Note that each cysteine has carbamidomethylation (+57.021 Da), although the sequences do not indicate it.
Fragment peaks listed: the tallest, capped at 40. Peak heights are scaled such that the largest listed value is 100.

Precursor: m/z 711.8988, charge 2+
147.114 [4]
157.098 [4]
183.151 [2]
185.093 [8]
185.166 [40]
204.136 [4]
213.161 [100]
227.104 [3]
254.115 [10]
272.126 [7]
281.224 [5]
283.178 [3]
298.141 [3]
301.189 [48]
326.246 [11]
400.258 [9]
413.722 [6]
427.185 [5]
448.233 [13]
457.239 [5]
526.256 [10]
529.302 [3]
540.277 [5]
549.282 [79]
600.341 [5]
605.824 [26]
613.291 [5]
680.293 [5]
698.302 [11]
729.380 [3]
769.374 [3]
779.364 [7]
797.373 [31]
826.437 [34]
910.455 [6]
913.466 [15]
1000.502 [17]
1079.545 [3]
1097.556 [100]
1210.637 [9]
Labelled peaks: 147.114 = y1; 157.098 = internal PS-CO; 185.093 = internal PS; 185.166 = a2; 204.136 = y2; 213.161 = b2; 227.104 = internal PE; 254.115 = internal PSS-H2O; 272.126 = internal PSS; 283.178 = y3-H2O; 298.141 = internal PEA; 301.189 = y3; 326.246 = b3; 400.258 = y4; 413.722 = y8^2; 427.185 = internal PEAE; 448.233 = y9-H2O^2; 457.239 = y9^2; 526.256 = internal PEAEV; 529.302 = y5; 540.277 = y11-H2O^2; 549.282 = y11^2; 600.341 = y6; 605.824 = y12^2; 729.380 = y7; 826.437 = y8; 913.466 = y9; 1000.502 = y10; 1079.545 = y11-H2O; 1097.556 = y11; 1210.637 = y12
Peptide matches: {"VLLPSSPEAEVPGK": "confident"}
Share of listed intensity explained: 89%
Bonds covered: 12 of 13
Protein match: NUAK family SNF1-like kinase 1 (NUAK1, O60285)
Species: Homo sapiens
Observed mass: 1421.783 Da
Residues the ladder does not order: V1-L2

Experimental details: The analysed material came from Homo sapiens. Fragmentation | HCD.